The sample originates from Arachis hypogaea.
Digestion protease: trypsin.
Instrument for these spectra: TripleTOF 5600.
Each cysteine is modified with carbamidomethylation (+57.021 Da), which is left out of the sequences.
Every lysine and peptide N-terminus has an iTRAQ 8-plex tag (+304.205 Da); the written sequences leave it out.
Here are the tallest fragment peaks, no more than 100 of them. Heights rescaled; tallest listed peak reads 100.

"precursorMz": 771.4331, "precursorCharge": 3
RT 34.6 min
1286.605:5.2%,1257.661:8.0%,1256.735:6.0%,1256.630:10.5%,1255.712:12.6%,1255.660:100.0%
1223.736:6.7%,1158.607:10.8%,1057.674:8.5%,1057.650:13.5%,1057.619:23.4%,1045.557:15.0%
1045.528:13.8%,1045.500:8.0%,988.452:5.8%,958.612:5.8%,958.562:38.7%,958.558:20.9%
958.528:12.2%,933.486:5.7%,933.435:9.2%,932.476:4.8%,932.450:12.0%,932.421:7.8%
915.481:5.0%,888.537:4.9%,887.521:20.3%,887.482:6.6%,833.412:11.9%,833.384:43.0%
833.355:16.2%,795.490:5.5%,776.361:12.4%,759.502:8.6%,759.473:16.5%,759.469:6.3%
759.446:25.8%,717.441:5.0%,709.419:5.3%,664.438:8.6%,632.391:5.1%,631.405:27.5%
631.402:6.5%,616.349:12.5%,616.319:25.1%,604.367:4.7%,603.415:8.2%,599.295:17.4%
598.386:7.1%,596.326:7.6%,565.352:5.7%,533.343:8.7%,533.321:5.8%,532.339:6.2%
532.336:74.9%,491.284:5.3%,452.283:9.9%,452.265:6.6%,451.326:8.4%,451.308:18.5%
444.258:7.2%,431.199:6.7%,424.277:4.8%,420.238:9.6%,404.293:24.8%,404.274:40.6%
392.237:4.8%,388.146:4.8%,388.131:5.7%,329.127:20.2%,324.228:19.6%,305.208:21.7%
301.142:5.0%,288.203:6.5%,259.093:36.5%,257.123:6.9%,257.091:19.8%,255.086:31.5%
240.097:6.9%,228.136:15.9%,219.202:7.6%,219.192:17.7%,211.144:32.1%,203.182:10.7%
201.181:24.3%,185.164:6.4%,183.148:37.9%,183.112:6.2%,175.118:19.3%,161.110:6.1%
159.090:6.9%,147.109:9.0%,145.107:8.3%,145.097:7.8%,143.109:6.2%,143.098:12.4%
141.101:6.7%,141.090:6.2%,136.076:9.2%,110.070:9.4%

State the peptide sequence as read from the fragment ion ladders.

Charge 3+ and m/z 771.4331 put the neutral mass of the precursor at 2311.277 Da.

Beginning at water plus a proton (19.018), read the y ions from the C-terminus:
y1 175.118: +156.100 = R
y2 288.203: +113.085 = L/I
y? 616.319: +328.116 = unidentified residues
y? 776.361: +160.042 = C(+57.02)
y? 833.384: +57.023 = G
y? 932.450: +99.066 = V
y? 1045.528: +113.078 = L/I
y? 1158.607: +113.079 = L/I
y? 1255.660: +97.053 = P
Delta mass, final y ion to intact peptide (MH+): 1056.62 = unidentified residues

b-ion series, N-terminus onward, starting at 1.007 (a proton):
b1 404.274: +403.267 = V with the terminal +304.21
b2 532.339: +128.065 = Q
b3 631.405: +99.066 = V
b4 759.469: +128.064 = Q
b5 887.521: +128.052 = Q
b6 958.562: +71.041 = A
b7 1057.619: +99.057 = V

So far the sequence reads VQVQQAVPLLVGC(328.116 Da)LR, with masses in place of the unread parts. Read L as L or I.

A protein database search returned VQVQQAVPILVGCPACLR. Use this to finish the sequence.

328.116 = PAC[Carbamidomethyl] (calculated 328.121)
The peptide's calculated mass is 2311.281 Da.

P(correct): 0.99
Peak identities: {"y1": 175.118, "y2": 288.203, "int(PIL)": 324.228, "int(CPA)": 329.127, "b1": 404.274, "y3-NH3": 431.199, "b2": 532.339, "y5-NH3": 599.295, "a3": 603.415, "y5": 616.319, "b3": 631.405, "b4": 759.469, "y6": 776.361, "y7": 833.384, "b5": 887.521, "y8": 932.450, "b6": 958.562, "y9": 1045.528, "b7": 1057.619, "y10": 1158.607, "y11": 1255.660}